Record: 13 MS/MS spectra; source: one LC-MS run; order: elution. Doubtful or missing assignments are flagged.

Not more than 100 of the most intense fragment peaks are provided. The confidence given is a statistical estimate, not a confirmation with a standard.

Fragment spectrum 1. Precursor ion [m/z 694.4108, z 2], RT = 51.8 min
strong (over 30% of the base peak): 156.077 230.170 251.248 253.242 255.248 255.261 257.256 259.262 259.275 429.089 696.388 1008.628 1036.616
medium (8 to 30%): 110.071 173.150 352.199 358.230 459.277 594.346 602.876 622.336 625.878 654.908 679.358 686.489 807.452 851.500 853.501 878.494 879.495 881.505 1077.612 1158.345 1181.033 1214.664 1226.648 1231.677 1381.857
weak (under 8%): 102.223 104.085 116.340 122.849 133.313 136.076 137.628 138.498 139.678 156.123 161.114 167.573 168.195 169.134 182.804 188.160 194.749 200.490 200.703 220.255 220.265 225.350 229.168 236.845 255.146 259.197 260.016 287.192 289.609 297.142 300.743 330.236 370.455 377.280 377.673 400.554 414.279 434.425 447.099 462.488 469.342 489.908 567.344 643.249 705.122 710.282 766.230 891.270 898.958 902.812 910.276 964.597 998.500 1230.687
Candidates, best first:
1. (tmt)-GATYGK(tmt)PVH (0.90)
PTMs: a TMT 6/10/11-plex tag on the N-terminus and a TMT 6/10/11-plex tag on K6; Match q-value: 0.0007; Taxon: Cyprinodon variegatus; Cleavage: one end was not made by the enzyme
Fragment assignments:
y1+	156.077
y2+	255.146
y3+	352.199
b1+	287.192
b2+	358.230
b3+	459.277
b4+	622.336
b5+	679.358
b6+	1036.616
b7++	567.344
a1+	259.197
a2+	330.236
a4+	594.346
a6+	1008.628
H immonium	110.071
Y immonium	136.076
tag ion	230.170

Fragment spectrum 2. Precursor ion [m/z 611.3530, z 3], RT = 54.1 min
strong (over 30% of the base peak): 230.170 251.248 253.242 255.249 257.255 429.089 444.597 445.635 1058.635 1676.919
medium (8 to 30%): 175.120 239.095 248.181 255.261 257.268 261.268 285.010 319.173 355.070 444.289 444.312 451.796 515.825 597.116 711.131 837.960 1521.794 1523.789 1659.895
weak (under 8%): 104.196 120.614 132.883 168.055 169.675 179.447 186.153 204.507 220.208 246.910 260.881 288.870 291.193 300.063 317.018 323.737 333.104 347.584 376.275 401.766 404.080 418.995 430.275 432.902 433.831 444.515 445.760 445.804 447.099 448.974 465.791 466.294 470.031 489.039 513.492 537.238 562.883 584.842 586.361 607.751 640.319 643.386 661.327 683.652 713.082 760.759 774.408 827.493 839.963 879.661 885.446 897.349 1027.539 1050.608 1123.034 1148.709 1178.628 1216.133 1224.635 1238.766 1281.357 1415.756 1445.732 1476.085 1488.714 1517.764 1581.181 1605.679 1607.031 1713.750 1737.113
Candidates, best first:
1. (tmt)-SK(tmt)QGAQINVEGSR (0.75)
2. other (0.25)
Fragment assignments:
y1+	175.120
y3+	319.173
y6+	661.327
y7+	774.408
b3++	401.766
b4++	430.275
b5++	465.791
b6+	1058.635
b7++	586.361
b8++	643.386
y8-NH3+	885.446
tag ion	230.170

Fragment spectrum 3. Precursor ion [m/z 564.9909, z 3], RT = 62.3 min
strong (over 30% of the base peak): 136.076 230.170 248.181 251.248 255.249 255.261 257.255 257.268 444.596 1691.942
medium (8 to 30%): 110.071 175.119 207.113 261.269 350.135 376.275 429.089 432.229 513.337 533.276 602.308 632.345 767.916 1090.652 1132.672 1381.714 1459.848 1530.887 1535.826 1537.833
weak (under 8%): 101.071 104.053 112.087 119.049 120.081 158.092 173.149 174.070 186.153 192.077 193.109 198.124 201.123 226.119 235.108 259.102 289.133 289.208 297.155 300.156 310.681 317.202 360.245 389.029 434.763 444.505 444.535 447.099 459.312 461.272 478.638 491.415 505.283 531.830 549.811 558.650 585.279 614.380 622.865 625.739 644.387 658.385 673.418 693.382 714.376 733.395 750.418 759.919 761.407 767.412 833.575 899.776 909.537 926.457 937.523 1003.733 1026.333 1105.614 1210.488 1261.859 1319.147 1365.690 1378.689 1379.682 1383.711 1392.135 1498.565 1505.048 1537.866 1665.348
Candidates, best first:
1. (tmt)-SDTVTK(tmt)PGAAMR with an M+1 precursor (0.90)
PTMs: a TMT 6/10/11-plex tag on the N-terminus and a TMT 6/10/11-plex tag on K6; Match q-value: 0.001; Taxon: Cyprinodon variegatus
Fragment assignments:
y1+	175.119
y6+	602.308
b1+	317.202
b2+	432.229
b3+	533.276
b4+	632.345
b5+	733.395
b6+	1090.652
b8++	622.865
b9++	658.385
y1-NH3+	158.092
y2-NH3+	289.133
y6-NH3+	585.279
b11-H2O++	750.418
a1+	289.208
a3+	505.283
p-H2O+++	558.650
p+	1691.942
M immonium	104.053
R-NH3 immonium	112.087
tag ion	230.170

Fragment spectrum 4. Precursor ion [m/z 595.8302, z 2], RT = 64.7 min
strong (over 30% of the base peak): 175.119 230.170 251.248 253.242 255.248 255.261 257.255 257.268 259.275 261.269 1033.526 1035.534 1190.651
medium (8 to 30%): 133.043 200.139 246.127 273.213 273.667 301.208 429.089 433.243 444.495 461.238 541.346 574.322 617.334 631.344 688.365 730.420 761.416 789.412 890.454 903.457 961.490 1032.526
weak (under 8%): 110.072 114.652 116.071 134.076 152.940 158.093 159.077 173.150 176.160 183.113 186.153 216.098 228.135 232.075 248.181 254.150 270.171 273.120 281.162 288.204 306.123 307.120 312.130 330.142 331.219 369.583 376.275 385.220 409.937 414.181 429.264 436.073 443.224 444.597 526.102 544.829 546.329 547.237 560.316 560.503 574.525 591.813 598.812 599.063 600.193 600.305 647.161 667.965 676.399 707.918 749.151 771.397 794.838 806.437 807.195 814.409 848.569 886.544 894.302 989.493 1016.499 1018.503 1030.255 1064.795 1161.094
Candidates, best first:
1. (tmt)-AC(cam)IGGTNIR (0.50)
2. (tmt)-AC(cam)IGGTNLR (0.50)
Mass alone cannot separate the I and L versions.
Fragment assignments, assuming the first:
y1+	175.119
y2+	288.204
y5+	560.316
y6+	617.334
y7+	730.420
y8+	890.454
b1+	301.208
b2+	461.238
b3+	574.322
b4+	631.344
b5+	688.365
b6+	789.412
b7+	903.457
y1-NH3+	158.093
y3-NH3+	385.220
y6-NH3+	600.305
b2-H2O+	443.224
b6-H2O+	771.397
a1+	273.213
a2+	433.243
a3+	546.329
a6+	761.416
p+	1190.651
GGT internal	216.098
IGG internal	228.135
GTN internal	273.120
GGTN internal	330.142
C(cam) immonium	133.043
tag ion	230.170

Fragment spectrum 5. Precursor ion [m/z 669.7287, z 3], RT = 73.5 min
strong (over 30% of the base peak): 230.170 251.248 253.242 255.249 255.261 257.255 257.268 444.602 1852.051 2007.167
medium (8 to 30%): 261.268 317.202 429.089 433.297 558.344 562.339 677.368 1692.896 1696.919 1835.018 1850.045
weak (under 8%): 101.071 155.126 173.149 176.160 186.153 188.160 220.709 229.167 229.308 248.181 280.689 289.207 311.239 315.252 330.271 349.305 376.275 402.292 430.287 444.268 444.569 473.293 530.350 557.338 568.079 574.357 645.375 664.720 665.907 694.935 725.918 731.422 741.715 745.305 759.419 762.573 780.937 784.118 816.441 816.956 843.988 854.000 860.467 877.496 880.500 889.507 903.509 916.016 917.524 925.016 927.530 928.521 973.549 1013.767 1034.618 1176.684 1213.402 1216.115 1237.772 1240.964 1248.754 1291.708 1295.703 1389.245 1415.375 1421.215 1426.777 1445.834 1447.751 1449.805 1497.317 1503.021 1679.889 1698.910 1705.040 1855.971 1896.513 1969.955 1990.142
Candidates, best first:
1. (tmt)-SIQSNTLK(tmt)DEGK(tmt) (0.90)
PTMs: a TMT 6/10/11-plex tag on the N-terminus, a TMT 6/10/11-plex tag on K8 and a TMT 6/10/11-plex tag on K12; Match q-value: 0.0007; Taxon: Cyprinodon variegatus; Cleavage: one end was not made by the enzyme
Fragment assignments:
y1+	376.275
y2+	433.297
y3+	562.339
y4+	677.368
y5+	1034.618
y6++	574.357
y7+	1248.754
b1+	317.202
b2+	430.287
b3+	558.344
b4+	645.375
b5+	759.419
b6+	860.467
b7+	973.549
b8++	665.907
b9+	1445.834
y10-NH3++	780.937
a1+	289.207
a2+	402.292
a3+	530.350
a5+	731.422
p+	2007.167
Q immonium	101.071
tag ion	230.170

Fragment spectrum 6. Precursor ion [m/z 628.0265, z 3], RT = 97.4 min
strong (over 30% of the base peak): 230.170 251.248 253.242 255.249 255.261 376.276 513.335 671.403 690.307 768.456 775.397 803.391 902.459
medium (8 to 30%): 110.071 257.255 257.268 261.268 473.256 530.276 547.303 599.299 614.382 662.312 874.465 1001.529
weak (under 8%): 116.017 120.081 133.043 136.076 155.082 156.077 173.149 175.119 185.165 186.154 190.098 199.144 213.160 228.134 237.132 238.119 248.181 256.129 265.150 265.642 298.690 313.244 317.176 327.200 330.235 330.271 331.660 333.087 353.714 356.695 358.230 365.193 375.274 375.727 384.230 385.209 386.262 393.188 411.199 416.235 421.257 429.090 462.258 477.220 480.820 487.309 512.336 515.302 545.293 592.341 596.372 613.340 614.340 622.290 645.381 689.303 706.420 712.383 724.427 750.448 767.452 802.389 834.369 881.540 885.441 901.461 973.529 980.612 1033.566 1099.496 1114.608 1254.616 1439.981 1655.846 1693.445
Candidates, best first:
1. (tmt)-QN(deam)GC(cam)LVVLPGTHK(tmt) (0.99)
PTMs: a TMT 6/10/11-plex tag on the N-terminus, deamidation on N2, carbamidomethylation on C4 and a TMT 6/10/11-plex tag on K13; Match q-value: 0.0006; Taxon: Cyprinodon variegatus
Fragment assignments:
y1+	376.276
y2+	513.335
y3+	614.382
y4+	671.403
y5+	768.456
y6+	881.540
y7+	980.612
b1+	358.230
b2+	473.256
b3+	530.276
b4+	690.307
b5+	803.391
b6+	902.459
b7+	1001.529
b8+	1114.608
y3-H2O+	596.372
y3-H2O++	298.690
y4-H2O++	327.200
y5-H2O+	750.448
y5-H2O++	375.727
b6-NH3+	885.441
a1+	330.235
a4+	662.312
a5+	775.397
a6+	874.465
a7+	973.529
PG internal	155.082
LV-CO internal	185.165
VV internal	199.144
LV internal	213.160
PGT-H2O internal	238.119
PGT internal	256.129
N(deam)GC(cam) internal	333.087
PGTH internal	393.188
H immonium	110.071
C(cam) immonium	133.043
tag ion	230.170

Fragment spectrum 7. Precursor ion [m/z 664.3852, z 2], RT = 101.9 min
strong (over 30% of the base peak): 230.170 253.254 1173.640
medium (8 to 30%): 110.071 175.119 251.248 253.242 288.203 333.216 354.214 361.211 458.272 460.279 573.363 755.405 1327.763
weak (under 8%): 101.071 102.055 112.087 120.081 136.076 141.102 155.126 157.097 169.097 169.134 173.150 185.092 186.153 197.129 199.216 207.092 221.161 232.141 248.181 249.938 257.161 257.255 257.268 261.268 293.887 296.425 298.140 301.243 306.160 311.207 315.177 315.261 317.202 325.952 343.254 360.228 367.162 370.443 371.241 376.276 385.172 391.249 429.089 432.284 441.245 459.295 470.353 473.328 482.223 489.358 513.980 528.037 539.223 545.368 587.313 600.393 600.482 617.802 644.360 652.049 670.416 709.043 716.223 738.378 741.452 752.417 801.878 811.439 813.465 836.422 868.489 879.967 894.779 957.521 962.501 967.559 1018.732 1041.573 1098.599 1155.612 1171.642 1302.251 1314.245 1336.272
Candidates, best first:
1. (tmt)-MVIPAESPVR (0.75)
2. other (0.25)
Fragment assignments:
y1+	175.119
y3+	371.241
y4+	458.272
y5+	587.313
y7+	755.405
y8+	868.489
y9+	967.559
b1+	361.211
b2+	460.279
b3+	573.363
b4+	670.416
b5+	741.452
b7+	957.521
y2-NH3+	257.161
y3-NH3+	354.214
y4-NH3+	441.245
y7-NH3+	738.378
a1+	333.216
a2+	432.284
a3+	545.368
p+	1327.763
PAE internal	298.140
PAES internal	385.172
PAESP internal	482.223
E immonium	102.055
R-NH3 immonium	112.087
tag ion	230.170

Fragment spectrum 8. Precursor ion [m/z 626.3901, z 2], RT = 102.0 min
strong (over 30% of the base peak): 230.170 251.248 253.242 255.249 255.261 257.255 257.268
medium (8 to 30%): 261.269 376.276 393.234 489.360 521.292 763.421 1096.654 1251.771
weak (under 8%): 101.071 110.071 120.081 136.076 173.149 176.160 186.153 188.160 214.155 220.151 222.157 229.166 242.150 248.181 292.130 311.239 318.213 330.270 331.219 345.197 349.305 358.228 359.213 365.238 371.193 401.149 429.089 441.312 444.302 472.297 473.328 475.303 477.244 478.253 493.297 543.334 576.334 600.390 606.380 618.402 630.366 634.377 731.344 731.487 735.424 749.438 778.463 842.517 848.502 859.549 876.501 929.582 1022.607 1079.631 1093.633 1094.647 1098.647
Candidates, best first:
1. (tmt)-ELASFPK(tmt) with an M+2 precursor (0.70)
2. other (0.30)
Fragment assignments:
y1+	376.276
y2+	473.328
y5+	778.463
b1+	359.213
b2+	472.297
b3+	543.334
b4+	630.366
a1+	331.219
a2+	444.302
F immonium	120.081
tag ion	230.170

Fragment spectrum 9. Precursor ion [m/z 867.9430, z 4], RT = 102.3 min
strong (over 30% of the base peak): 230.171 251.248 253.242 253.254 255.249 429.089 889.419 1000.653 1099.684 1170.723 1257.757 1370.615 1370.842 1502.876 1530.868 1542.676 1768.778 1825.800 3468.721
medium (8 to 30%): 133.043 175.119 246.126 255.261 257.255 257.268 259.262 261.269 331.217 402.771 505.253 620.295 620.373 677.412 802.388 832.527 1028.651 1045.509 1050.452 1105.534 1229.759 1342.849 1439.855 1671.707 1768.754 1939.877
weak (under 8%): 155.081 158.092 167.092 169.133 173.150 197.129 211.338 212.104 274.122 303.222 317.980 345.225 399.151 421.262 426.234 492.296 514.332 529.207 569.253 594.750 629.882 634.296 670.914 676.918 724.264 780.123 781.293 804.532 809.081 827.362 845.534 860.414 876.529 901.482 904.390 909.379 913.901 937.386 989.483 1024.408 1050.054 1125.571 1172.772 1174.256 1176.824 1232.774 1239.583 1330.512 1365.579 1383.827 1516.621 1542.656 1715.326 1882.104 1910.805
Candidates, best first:
1. (tmt)-TSGK(tmt)PVAASLC(cam)IGPEGDMH(cam)GVSPAEC(cam)AVR (0.75)
2. other (0.25)
Fragment assignments:
y1+	175.119
y3+	345.225
y4+	505.253
y5+	634.296
y7+	802.388
y8+	889.419
y10+	1045.509
y11+	1239.583
y11++	620.295
y12+	1370.615
y14+	1542.676
y15+	1671.707
y16+	1768.778
y17+	1825.800
b1+	331.217
b4+	832.527
b6+	1028.651
b7+	1099.684
b8+	1170.723
b9+	1257.757
b10+	1370.842
b11+	1530.868
b17++	1050.054
y1-NH3+	158.092
y15-H2O++	827.362
y17-H2O++	904.390
b9-H2O++	620.373
b10-H2O++	676.918
b10-NH3++	677.412
a1+	303.222
a4+	804.532
a6+	1000.653
a9+	1229.759
a10+	1342.849
a11+	1502.876
p+	3468.721
GP internal	155.081
PV-CO internal	169.133
PV internal	197.129
LC(cam)-CO internal	246.126
LC(cam) internal	274.122
PEGD internal	399.151
PVAAS internal	426.234
PAEC(cam)A internal	529.207
C(cam) immonium	133.043
tag ion	230.171

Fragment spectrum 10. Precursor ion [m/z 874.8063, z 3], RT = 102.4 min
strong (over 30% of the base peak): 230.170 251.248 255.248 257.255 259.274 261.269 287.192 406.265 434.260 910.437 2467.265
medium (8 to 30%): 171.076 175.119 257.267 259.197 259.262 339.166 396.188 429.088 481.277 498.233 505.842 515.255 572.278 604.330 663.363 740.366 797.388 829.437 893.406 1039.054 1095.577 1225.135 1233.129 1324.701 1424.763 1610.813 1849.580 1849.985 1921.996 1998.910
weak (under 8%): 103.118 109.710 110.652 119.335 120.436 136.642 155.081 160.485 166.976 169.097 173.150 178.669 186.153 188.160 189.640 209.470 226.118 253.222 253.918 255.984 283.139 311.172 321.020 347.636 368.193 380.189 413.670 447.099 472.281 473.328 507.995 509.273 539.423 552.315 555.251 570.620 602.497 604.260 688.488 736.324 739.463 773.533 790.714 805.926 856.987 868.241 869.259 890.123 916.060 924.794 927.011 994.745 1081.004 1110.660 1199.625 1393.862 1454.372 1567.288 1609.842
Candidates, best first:
1. (tmt)-GFP(ox)GPAGLAGEVGK(tmt)P(ox)GPAGPGGER (0.75)
2. other (0.25)
Fragment assignments:
y1+	175.119
y5+	515.255
y6+	572.278
y8+	740.366
y9+	797.388
y10+	910.437
y12+	1324.701
y15+	1609.842
y19+	1921.996
b1+	287.192
b2+	434.260
b4+	604.330
b7+	829.437
b11+	1199.625
b14++	856.987
y5-NH3+	498.233
y6-NH3+	555.251
y10-NH3+	893.406
a1+	259.197
a2+	406.265
GPA internal	226.118
GPAG internal	283.139
P(ox)GPA internal	339.166
PAGPG internal	380.189
P(ox)GPAG internal	396.188
P(ox)GPAGL internal	509.273
tag ion	230.170

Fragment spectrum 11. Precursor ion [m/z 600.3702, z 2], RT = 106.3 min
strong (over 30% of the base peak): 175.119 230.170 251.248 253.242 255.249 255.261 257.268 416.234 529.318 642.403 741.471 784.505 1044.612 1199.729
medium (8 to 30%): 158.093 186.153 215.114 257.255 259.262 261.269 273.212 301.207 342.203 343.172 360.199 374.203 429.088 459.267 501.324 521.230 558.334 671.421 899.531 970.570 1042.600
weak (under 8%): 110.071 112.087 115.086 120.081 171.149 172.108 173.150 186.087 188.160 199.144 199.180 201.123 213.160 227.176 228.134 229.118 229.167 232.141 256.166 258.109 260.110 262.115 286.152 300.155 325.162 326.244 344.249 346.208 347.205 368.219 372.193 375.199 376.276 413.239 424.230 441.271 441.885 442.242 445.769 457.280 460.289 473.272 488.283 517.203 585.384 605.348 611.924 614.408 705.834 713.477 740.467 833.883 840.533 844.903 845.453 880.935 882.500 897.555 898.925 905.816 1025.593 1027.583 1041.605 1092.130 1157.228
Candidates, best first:
1. (tmt)-ADIIVVGGAR (0.45)
2. (tmt)-ADIVIVGGAR (0.30)
3. other (0.25)
The peaks leave doubt about the order of one residue pair.
Fragment assignments, assuming the first:
y1+	175.119
y4+	360.199
y5+	459.267
y6+	558.334
y7+	671.421
y8+	784.505
y9+	899.531
b1+	301.207
b2+	416.234
b3+	529.318
b4+	642.403
b5+	741.471
b6+	840.533
b7+	897.555
y1-NH3+	158.093
y3-NH3+	286.152
y4-NH3+	343.172
y5-NH3+	442.242
y9-NH3+	882.500
a1+	273.212
a3+	501.324
a4+	614.408
a5+	713.477
p+	1199.729
GGA internal	186.087
VVG internal	256.166
IIV internal	326.244
DII internal	342.203
DIIV internal	441.271
R-NH3 immonium	112.087
tag ion	230.170

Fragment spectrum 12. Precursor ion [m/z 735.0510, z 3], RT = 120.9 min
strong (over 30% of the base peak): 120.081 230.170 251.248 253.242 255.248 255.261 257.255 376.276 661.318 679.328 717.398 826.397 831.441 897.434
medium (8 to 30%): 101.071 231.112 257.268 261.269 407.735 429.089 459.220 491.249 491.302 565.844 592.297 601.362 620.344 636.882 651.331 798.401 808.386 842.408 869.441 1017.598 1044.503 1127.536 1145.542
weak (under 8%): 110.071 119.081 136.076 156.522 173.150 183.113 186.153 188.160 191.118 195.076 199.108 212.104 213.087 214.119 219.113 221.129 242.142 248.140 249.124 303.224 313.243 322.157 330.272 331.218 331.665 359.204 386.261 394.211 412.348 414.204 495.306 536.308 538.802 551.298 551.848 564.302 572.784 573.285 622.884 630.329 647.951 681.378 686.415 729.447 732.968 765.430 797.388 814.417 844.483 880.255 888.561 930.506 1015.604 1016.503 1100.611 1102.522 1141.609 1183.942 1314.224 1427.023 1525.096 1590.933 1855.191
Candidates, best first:
1. (tmt)-TC(cam)TSFAFTQVNPEDK(tmt) (0.90)
PTMs: a TMT 6/10/11-plex tag on the N-terminus, carbamidomethylation on C2 and a TMT 6/10/11-plex tag on K15; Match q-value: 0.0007; Taxon: Cyprinodon variegatus
Fragment assignments:
y1+	376.276
y2+	491.302
y3+	620.344
y4+	717.398
y4++	359.204
y5+	831.441
y6+	930.506
b1+	331.218
b2+	491.249
b3+	592.297
b4+	679.328
b5+	826.397
b6+	897.434
b7+	1044.503
b8+	1145.542
y5-NH3+	814.417
y8-H2O+	1141.609
b4-H2O+	661.318
b5-H2O+	808.386
b8-H2O+	1127.536
a1+	303.224
a3+	564.302
a4+	651.331
a5+	798.401
a6+	869.441
a7+	1016.503
FA-CO internal	191.118
NP internal	212.104
VN internal	214.119
FA internal	219.113
FT-CO internal	221.129
FT-H2O internal	231.112
FT internal	249.124
Q immonium	101.071
F immonium	120.081
tag ion	230.170

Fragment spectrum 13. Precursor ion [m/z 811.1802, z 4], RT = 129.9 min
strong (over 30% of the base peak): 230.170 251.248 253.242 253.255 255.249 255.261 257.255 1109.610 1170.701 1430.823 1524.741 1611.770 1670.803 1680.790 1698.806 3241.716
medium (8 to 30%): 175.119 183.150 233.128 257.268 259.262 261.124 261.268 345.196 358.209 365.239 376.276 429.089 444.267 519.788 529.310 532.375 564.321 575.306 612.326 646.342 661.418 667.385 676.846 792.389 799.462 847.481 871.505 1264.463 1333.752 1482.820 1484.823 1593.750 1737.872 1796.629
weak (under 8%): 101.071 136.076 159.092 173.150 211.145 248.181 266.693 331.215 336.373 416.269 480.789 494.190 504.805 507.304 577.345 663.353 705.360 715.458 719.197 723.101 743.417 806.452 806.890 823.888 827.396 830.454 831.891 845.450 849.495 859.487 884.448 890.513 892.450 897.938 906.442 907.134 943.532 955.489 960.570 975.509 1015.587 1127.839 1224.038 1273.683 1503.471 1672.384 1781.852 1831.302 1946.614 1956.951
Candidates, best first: no confident match

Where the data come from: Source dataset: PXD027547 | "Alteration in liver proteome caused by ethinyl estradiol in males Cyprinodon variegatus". The material is from Cyprinodon variegatus. The proteins underwent trypsin digestion. Acquisition instrument: LTQ Orbitrap Elite.